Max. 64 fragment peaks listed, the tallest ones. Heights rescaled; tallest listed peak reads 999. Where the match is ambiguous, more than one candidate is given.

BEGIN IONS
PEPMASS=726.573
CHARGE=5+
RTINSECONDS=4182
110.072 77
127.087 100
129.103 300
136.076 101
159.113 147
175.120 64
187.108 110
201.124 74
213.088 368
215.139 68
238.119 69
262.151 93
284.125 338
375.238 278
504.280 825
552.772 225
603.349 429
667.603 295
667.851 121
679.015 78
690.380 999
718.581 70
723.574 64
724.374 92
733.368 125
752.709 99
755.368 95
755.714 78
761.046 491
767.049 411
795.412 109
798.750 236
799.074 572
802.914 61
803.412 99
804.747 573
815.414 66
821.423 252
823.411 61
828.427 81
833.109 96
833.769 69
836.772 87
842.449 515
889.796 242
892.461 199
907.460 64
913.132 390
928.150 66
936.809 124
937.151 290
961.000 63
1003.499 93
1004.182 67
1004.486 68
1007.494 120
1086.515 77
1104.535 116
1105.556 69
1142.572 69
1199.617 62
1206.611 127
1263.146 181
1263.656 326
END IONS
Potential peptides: {"KAQEVVTDTNYRQHLHNYTLLPDAMSVELSR": "very strong, 99%"}
Mods: none
Molecular formula: C157H250N46O51S
Calculated mass: 3627.8104 Da
Explained intensity: 67%
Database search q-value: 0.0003
Protein match: Nebulin isoform X1 (NEB, A0ABM5F1Q5)
Protein positions: 1635-1665
Peak labels: 175.120 is y1+, 262.151 is y2+, 375.238 is y3+, 504.280 is y4+, 603.349 is y5+, 690.380 is y6+, 821.423 is y7+, 892.461 is y8+, 1007.494 is y9+, 1104.535 is y10+, 552.772 is y10++, 961.000 is b16++, 679.015 is b17+++, 733.368 is b18+++, 767.049 is b19+++, 1206.611 is b20++, 804.747 is b20+++, 1263.146 is b21++, 842.449 is b21+++, 913.132 is b23+++, 936.809 is b24+++, 803.412 is y7-H2O+, 1199.617 is y11-H2O+, 159.113 is internal SV-CO, 187.108 is internal SV, 201.124 is internal VT, 213.088 is internal PD, 215.139 is internal TL, 284.125 is internal PDA, 110.072 is imm H, 136.076 is imm Y, 937.151 is b24+++ isotope, 1263.656 is b21++ isotope

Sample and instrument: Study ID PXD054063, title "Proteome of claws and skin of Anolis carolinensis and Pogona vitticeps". Organisms in this study: Anolis carolinensis and Pogona vitticeps. The sample: material: back skin. Peptides were produced with trypsin as the protease. Which instrument and fragmentation? Orbitrap Exploris 480 and HCD.